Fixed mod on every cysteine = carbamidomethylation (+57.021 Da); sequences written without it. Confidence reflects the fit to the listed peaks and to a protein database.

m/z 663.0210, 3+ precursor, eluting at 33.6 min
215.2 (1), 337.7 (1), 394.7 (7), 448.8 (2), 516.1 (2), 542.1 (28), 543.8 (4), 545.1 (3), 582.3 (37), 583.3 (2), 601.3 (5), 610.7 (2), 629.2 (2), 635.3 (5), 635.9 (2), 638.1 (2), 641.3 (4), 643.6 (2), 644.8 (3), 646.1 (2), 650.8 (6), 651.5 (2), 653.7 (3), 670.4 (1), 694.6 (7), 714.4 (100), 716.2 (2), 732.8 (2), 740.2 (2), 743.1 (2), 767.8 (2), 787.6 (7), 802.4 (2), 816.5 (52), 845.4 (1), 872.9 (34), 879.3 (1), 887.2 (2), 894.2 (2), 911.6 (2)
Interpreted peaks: [(516.1, "y4"), (716.2, "y6"), (543.8, "y9^2"), (601.3, "y10^2"), (714.4, "y12^2"), (816.5, "y14^2"), (872.9, "y15^2"), (582.3, "y15^3"), (542.1, "b5-H2O")]
Match: EIIGM[Oxidation]PEDIKESIQQLK (prob. 0.99)
Mods: oxidation on M5; Molecular formula: C86H147N21O30S; Theoretical neutral mass: 1986.0343 Da; Precursor mass error: +3.4 ppm; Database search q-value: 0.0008; Protein match: UDP-galactopyranose mutase (C8U37_10244, A0A2T5IQ39); Observed mass: 1986.041 Da; Residues whose order the peaks leave open: E1-I2, G4-M5, P6-E7, I9-E11, S12-I13, Q14-K17

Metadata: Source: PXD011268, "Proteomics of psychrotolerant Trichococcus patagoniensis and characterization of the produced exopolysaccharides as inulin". The sample under study is from Trichococcus patagoniensis. Sample conditions: strain: DSM 18806T; material: cells; treatment: growth at 30 °C; extract: French press lysate, in-gel tryptic digest; fraction: gel slice b. Proteolytic enzyme: trypsin. Setup: LTQ Orbitrap, CID. Fragment tolerance: 0.5 m/z.